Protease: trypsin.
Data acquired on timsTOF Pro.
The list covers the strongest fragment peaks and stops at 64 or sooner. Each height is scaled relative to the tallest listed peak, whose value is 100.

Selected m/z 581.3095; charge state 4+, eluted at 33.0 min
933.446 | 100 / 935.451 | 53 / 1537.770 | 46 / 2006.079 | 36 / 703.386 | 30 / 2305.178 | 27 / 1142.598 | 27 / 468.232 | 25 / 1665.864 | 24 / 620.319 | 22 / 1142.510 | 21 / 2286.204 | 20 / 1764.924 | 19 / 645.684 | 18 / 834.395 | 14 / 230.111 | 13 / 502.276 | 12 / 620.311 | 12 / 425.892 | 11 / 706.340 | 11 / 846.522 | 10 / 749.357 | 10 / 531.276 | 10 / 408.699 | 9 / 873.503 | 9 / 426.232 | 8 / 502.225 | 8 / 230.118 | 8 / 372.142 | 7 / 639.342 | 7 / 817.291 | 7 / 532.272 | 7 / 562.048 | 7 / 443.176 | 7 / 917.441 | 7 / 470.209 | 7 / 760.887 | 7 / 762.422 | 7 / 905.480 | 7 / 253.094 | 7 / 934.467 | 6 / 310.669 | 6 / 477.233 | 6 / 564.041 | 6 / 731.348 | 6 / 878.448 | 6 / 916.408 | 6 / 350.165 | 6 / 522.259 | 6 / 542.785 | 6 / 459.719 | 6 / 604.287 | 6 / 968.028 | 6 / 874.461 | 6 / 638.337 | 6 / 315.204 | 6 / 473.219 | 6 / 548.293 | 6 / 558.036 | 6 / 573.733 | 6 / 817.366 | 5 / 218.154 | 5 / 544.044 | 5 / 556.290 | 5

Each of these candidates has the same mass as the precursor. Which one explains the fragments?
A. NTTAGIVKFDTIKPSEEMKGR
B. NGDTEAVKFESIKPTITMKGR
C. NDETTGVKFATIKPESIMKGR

A. Matched fragment ions of the b and y series: 13 for A, 2 for B and 0 for C.

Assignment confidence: 99%
Marked peaks: 620.319: y5+; 310.669: y5++; 749.357: y6+ +E; 933.446: y8+ +PS; 531.276: y9++ +K; 638.337: y11++ +TI; 425.892: y11+++; 1537.770: y13+ +FD; 1665.864: y14+ +K; 1764.924: y15+ +V; 968.028: y17++ +GI; 645.684: y17+++; 2006.079: y18+ +A; 502.276: y18++++; 731.348: y6-H2O+; 916.408: y8-NH3+; 760.887: y13-NH3++; 874.461: y15-NH3++; 639.342: b7-H2O+; 443.176: PSEE internal; 477.233: FDTI internal